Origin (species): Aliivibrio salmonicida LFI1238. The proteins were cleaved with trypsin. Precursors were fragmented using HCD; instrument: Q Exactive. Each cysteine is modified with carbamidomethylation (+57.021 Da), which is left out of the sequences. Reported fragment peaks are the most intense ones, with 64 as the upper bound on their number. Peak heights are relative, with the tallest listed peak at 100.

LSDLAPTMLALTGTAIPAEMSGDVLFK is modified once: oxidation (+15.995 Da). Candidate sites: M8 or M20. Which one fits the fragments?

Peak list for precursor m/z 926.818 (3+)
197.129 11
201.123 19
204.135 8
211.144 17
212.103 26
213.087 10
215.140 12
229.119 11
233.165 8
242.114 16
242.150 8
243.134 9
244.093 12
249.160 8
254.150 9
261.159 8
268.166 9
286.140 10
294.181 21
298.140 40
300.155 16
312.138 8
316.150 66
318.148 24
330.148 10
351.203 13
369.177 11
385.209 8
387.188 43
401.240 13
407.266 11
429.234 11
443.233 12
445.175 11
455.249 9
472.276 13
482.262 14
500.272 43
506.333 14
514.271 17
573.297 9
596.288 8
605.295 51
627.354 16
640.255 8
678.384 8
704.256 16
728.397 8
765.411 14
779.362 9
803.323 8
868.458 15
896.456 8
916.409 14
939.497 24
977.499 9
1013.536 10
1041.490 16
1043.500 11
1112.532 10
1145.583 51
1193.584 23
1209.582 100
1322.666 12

The modification must be on M20, not on M8, to fit y(11)(2+) at 605.295, y(9) at 1041.490 and y(11) at 1209.582. The peptide is LSDLAPTMLALTGTAIPAEM(ox)SGDVLFK; the site is M20.

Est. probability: 99%
Ions assigned: 1209.582 is y(11); 316.150 is b(3); 605.295 is y(11)(2+); 1145.583 is y(11)-64; 387.188 is internal SDLA; 500.272 is b(5); 298.140 is b(3)-18; 294.181 is y(2); 201.123 is b(2); 211.144 is internal IP; 514.271 is internal PTMLA; 1041.490 is y(9); 627.354 is internal PTMLAL; 300.155 is internal DLA; 506.333 is y(4); 765.411 is y(7); 482.262 is b(5)-18; 401.240 is a(4); 472.276 is a(5); 215.140 is internal LT; 1322.666 is y(12); 443.233 is internal PTML; 445.175 is internal PAEM(ox); 229.119 is internal DL; 429.234 is b(4); 197.129 is internal LT-18; 407.266 is y(3); 1112.532 is y(10); 1013.536 is b(10); 330.148 is internal PTM; 977.499 is y(9)-64; 573.297 is y(11)-64(2+); 385.209 is internal GDVL; 261.159 is internal LF; 204.135 is y(3)(2+); 233.165 is internal LF-28; 596.288 is y(11)-18(2+); 312.138 is internal PTM-18; 678.384 is y(6)